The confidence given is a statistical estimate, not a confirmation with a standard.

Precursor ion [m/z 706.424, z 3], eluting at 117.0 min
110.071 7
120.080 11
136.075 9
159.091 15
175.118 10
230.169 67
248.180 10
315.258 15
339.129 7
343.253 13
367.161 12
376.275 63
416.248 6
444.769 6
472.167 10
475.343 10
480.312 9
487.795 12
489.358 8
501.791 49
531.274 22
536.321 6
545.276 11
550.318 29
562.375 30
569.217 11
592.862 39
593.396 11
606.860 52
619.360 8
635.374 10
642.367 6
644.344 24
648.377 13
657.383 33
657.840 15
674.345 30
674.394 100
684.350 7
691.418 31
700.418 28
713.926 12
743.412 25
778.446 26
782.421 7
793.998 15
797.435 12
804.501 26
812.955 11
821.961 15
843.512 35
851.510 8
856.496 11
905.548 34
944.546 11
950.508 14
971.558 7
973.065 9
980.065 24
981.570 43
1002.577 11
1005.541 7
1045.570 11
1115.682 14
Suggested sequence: (+229.16)-WDK(+229.16)NPLTLESVK(+229.16)
Confidence: 0.99
Mods: a TMT 6/10/11-plex tag on the N-terminus, a TMT 6/10/11-plex tag on K3 and a TMT 6/10/11-plex tag on K12 | Formula: C89[13C]12H164N19[15N]3O26 | Share of listed intensity explained: 58% | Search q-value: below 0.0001 | Precursor neutral mass: 2116.250 Da | Stretches of unproven order: none
Interpreted peaks: 159.09 is imm(W) | 230.17 is tag ion | 376.28 is y1 | 416.25 is b1 | 444.77 is b3(2+) | 475.34 is y2 | 501.79 is b4(2+) | 531.27 is b2 | 550.32 is b5(2+) | 562.38 is y3 | 606.86 is b6(2+) | 648.38 is b7-H2O(2+) | 657.38 is b7(2+) | 674.39 is y4-NH3 | 691.42 is y4 | 700.42 is p-H2O(3+) | 713.93 is b8(2+) | 778.45 is b9(2+) | 794.00 is y10(2+) | 804.50 is y5 | 812.96 is b10-H2O(2+) | 821.96 is b10(2+) | 851.51 is y11(2+) | 905.55 is y6 | 1002.58 is b4 | 1115.68 is y8

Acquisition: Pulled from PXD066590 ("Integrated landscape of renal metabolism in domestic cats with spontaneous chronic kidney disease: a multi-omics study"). The sample was obtained from Felis catus. The sample: material: kidney cortex. Proteins were proteolysed with trypsin. Spectrometer: Orbitrap Fusion Lumos.